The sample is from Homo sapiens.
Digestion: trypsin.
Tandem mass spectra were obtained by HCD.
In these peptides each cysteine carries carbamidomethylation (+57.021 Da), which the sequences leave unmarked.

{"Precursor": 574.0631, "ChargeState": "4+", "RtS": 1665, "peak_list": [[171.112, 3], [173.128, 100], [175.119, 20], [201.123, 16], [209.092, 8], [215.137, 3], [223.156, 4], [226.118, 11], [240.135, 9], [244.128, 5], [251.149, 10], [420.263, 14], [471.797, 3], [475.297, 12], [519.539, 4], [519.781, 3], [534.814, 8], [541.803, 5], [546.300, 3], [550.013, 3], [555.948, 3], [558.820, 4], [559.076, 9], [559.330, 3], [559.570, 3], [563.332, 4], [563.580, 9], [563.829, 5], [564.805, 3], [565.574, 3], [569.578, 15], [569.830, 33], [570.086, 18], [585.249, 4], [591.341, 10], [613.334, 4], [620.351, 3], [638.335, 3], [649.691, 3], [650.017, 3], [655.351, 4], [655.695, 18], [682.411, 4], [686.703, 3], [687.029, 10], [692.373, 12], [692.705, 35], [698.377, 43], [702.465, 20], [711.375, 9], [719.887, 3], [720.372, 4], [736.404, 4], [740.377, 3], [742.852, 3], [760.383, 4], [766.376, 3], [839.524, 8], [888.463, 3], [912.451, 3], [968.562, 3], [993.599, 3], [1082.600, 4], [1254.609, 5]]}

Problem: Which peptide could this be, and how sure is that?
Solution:
  SLQQRLEQEVNEHKVTKAR [very strong]

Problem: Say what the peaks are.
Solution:
173.128: a2
175.119: y1
201.123: b2
420.263: y7++
475.297: y4
541.803: y9++
591.341: y10++
613.334: b5
655.695: y16+++
698.377: y17+++
702.465: y6
711.375: y12-NH3++
719.887: y12++
839.524: y7
968.562: y8
1082.600: y9

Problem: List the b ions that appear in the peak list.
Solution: b2 and b5.

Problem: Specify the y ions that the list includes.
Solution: y1, y4, y6, y7, y8, y9, y10, y12, y16 and y17.